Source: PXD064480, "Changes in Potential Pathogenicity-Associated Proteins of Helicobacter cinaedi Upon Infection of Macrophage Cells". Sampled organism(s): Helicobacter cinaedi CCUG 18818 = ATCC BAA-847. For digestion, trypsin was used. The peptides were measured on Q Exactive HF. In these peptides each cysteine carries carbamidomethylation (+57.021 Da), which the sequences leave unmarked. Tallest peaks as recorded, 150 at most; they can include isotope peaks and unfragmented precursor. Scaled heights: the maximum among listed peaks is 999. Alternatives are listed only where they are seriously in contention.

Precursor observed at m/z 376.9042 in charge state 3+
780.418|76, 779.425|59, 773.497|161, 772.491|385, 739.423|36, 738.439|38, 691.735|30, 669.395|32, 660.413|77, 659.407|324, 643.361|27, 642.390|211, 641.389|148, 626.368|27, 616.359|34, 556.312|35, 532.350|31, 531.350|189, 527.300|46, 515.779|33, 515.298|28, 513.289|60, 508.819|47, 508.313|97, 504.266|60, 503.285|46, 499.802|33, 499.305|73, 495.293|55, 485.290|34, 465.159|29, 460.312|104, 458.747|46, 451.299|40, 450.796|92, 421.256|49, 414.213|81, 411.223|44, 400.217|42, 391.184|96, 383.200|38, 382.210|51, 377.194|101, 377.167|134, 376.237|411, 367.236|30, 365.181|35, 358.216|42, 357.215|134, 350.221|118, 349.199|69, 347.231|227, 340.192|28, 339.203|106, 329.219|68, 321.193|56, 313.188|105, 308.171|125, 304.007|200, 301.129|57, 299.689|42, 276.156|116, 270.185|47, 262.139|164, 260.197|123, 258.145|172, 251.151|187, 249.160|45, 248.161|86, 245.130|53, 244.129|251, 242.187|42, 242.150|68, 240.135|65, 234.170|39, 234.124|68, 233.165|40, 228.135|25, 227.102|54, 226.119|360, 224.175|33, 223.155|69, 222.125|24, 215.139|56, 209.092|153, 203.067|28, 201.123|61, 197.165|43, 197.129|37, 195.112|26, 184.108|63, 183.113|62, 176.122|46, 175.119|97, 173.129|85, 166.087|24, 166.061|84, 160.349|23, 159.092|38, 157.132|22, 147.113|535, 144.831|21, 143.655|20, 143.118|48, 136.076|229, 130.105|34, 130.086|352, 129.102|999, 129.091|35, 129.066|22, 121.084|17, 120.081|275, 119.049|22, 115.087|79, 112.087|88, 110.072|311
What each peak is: 129.102 y1-18; 130.086 y1-17; 130.105 y1-18+i; 147.113 y1; 201.123 a2; 242.187 y2-18; 260.197 y2; 313.188 int IQA; 329.219 a3; 339.203 b3-18; 340.192 b3-17; 347.231 y3; 357.215 b3; 358.216 b3+i; 400.217 int QALS; 450.796 y8(2+); 451.299 y8(2+)+i; 460.312 y4; 499.305 y9-18(2+); 499.802 y9-18(2+)+i; 508.313 y9(2+); 508.819 y9(2+)+i; 531.350 y5; 532.350 y5+i; 641.389 y6-18; 642.390 y6-17; 659.407 y6; 660.413 y6+i; 669.395 b6; 772.491 y7; 773.497 y7+i
Candidate: IDKIQALSLK - secure, 99%
Mods: none
Molecular formula: C51H93N13O15
Calculated monoisotopic mass: 1127.6914 Da
Mass error: -0.6 ppm
Share of listed intensity explained: 43%
Bonds covered: 9 of 9
From protein: Motility accessory factor (HCBAA847_0174, A0AAI8MLB9)
Location: 578-587
Protein's organism: Helicobacter cinaedi
Order taken from the database: none